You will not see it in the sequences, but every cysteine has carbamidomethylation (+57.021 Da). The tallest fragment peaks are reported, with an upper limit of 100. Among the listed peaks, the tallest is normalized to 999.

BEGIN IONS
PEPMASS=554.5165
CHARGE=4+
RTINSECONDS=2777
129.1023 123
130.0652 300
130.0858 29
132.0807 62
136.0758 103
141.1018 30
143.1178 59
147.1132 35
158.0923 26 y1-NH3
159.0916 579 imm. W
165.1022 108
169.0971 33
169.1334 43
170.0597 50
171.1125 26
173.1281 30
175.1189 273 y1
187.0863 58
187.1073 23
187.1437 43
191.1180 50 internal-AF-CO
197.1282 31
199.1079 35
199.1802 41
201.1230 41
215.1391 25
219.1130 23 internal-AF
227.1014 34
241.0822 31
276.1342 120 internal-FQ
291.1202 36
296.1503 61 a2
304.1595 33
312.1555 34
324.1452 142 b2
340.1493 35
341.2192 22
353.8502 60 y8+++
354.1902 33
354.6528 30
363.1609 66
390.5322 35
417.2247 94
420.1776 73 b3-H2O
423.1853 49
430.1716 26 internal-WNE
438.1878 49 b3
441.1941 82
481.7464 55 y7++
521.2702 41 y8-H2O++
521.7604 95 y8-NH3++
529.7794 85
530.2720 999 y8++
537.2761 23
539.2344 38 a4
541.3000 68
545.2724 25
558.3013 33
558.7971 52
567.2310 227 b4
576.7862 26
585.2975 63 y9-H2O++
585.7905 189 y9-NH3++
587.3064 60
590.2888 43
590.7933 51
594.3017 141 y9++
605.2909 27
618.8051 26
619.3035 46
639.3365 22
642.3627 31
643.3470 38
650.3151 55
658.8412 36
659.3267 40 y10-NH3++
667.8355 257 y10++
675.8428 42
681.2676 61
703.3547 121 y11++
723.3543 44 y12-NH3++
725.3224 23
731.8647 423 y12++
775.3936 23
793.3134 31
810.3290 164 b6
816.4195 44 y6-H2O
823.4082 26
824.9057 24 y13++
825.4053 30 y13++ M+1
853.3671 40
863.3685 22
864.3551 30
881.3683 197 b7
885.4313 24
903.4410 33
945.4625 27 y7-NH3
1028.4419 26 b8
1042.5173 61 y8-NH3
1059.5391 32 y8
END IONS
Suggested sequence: HWNEWGAFQPQM[+15.9949]QS[+27.9949]LRR
ID confidence: 0.80

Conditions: The sample under study is from Homo sapiens. Lens regions homogenized and split into water-soluble, urea-soluble and urea-insoluble fractions; reduced, alkylated, trypsin-digested, STAGE-tip cleaned; nanoLC C18 90-min gradient, Q Exactive Plus, data-dependent HCD MS/MS. Conditions of this sample: material: lens fiber cells; extract: urea-insoluble fraction; lens region: cortex. Protein cleavage by trypsin. Note that fragmentation was by HCD.